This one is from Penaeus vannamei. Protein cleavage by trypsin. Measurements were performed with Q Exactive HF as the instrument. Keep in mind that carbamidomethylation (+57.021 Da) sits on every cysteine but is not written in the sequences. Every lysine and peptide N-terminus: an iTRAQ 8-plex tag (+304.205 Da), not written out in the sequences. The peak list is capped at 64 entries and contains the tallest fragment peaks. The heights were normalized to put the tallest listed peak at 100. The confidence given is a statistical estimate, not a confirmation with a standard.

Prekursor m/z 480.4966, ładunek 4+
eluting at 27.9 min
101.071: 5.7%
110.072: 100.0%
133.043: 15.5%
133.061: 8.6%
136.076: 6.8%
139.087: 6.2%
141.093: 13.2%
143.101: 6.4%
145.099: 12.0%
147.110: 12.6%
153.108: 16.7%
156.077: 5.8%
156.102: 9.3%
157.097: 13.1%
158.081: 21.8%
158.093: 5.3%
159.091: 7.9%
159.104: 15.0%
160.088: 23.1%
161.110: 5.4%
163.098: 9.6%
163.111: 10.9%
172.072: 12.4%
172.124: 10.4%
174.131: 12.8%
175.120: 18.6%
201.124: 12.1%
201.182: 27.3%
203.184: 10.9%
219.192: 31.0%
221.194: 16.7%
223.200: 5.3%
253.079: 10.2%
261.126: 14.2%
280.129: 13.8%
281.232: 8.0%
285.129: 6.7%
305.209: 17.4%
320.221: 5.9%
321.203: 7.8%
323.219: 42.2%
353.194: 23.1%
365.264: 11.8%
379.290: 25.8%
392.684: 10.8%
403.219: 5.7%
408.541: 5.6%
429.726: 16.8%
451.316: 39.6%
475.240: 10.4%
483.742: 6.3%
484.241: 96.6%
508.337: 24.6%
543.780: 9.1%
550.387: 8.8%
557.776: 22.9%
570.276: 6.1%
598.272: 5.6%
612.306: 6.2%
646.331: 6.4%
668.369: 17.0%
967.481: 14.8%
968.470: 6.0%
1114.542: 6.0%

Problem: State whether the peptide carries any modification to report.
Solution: Negative.

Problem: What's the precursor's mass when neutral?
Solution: Take the m/z, subtract 1.00728, multiply what remains by 4, and you get 1917.957 Da.

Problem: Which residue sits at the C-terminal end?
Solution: Lysine (K).

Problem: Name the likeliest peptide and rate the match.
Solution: REDFDFHCGK - 0.99

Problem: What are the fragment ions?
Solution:
imm(H): 110.072
imm(C(cam)): 133.043
whole tag: 305.209
b3++: 353.194
y4++: 403.219
y1: 451.316
b5-H2O++: 475.240
b5++: 484.241
y2: 508.337
b6++: 557.776
y3: 668.369
b5: 967.481
b6: 1114.542

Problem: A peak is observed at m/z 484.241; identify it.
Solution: The annotation at m/z 484.241 is b5++, which stands for the first 5 residues (REDFD), charge 2+.

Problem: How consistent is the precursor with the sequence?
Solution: We calculate m/z 480.4977, so the error is -2.3 ppm.

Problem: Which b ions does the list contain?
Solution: b3, b5 and b6.